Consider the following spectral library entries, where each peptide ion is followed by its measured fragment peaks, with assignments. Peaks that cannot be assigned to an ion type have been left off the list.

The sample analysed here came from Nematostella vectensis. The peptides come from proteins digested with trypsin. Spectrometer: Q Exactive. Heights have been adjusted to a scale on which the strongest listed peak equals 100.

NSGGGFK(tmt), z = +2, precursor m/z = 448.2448
115.050 (20%) (int GG)
117.066 (4%) (int SG-CO)
120.080 (43%) (immonium F)
145.060 (9%) (int SG)
172.071 (3%) (int GGG)
174.087 (52%) (a2)
177.101 (11%) (int GF-CO)
184.071 (17%) (b2-H2O)
202.081 (51%) (b2)
205.096 (3%) (int GF)
230.169 (33%) (whole tag)
241.092 (7%) (b3-H2O)
259.102 (8%) (b3)
299.097 (3%) (b4-NH3)
356.119 (3%) (b5-NH3)
359.248 (2%) (y1-NH3)
376.274 (100%) (y1)
523.342 (38%) (y2)
580.363 (35%) (y3)
637.384 (42%) (y4)
694.405 (60%) (y5)
763.425 (3%) (y6-H2O)
781.436 (5%) (y6)
Estimated probability: 99%